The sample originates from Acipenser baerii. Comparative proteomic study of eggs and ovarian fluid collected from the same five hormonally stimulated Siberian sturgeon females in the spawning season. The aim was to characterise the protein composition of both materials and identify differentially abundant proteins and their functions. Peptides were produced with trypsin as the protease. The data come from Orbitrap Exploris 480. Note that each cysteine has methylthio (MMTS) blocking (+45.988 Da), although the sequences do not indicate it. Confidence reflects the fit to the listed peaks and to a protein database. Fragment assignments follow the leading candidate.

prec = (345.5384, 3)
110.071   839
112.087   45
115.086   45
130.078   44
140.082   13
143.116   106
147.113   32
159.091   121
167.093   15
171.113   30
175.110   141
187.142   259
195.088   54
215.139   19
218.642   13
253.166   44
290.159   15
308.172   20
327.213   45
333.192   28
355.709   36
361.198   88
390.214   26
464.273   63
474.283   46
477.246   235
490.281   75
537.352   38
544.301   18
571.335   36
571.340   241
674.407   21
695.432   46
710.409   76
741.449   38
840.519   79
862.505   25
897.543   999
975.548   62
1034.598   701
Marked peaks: 361.20 [y(2)]; 474.28 [y(3)]; 571.34 [y(4)]; 840.52 [y(6)]; 897.54 [y(7)]; 195.09 [b(2)]; 308.17 [b(3)]; 464.27 [b(4)]; 674.41 [b(6)]; 710.41 [y(5)-NH3]; 355.71 [y(5)-NH3++]; 290.16 [b(3)-H2O]; 544.30 [b(5)-NH3]; 167.09 [a(2)]; 1034.60 [prec]; 171.11 [internal GI]; 327.21 [internal GIR]; 110.07 [immonium H]; 112.09 [immonium R-NH3]; 159.09 [immonium W]
What it could be:
* HGIRPLWR (99%)
PTMs: none; Mass error: +0.0 ppm; Share of listed intensity explained: 69%; Cleavages seen: 6 of 7; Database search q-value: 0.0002; Neutral mass: 1033.593 Da